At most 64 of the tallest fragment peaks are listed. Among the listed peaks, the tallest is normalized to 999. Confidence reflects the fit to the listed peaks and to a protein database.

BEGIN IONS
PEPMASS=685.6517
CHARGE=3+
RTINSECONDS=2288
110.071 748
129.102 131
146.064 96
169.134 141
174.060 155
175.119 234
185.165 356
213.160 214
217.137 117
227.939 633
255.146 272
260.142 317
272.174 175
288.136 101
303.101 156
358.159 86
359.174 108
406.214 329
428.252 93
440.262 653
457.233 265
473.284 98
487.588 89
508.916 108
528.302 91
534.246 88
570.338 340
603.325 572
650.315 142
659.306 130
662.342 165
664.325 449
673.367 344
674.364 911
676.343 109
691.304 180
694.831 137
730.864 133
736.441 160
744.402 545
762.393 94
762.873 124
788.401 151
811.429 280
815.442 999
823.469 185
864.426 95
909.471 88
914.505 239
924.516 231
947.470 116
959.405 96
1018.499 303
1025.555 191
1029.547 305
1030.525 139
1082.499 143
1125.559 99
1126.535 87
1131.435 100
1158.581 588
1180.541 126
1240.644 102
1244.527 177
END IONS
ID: (ac)-MELDHM(ox)TTGGLHAYPAPR (almost certain)
Formula: C88H135N25O28S2
Precursor mass error: -0.8 ppm
Cleavages seen: 11 of 17
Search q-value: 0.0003
Protein match: Activity-regulated cytoskeleton-associated protein (Arc, Q9WV31)
Residues: 1-18
Interpreted peaks:
- 110.07: imm. H
- 146.06: a1
- 174.06: b1
- 175.12: y1
- 255.15: y2-NH3
- 272.17: y2
- 303.10: b2
- 358.16: internal-ELD
- 406.21: y7^2+
- 440.26: y4
- 603.33: y5
- 664.33: prec-CH4SO^3+
- 674.36: y6
- 691.30: b12^2+
- 762.87: y14^2+
- 811.43: y7
- 924.52: y8
- 1131.44: b10
- 1240.64: y12
- 1244.53: b11
Apparently also in the isolation window: VLEDVAAAEQGLR/2 at m/z 685.87, with b2 213.16, b4 457.23, y4 473.28, y6 673.37, y7 744.40, y8 815.44, y9 914.51, y11 1158.58

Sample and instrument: Species listed for the study: Mus musculus and Heterocephalus glaber. Conditions of this sample: extract: in-gel tryptic digest. enzyme=trypsin. Fragmentation was carried out by HCD, with Orbitrap Exploris 480 as the instrument.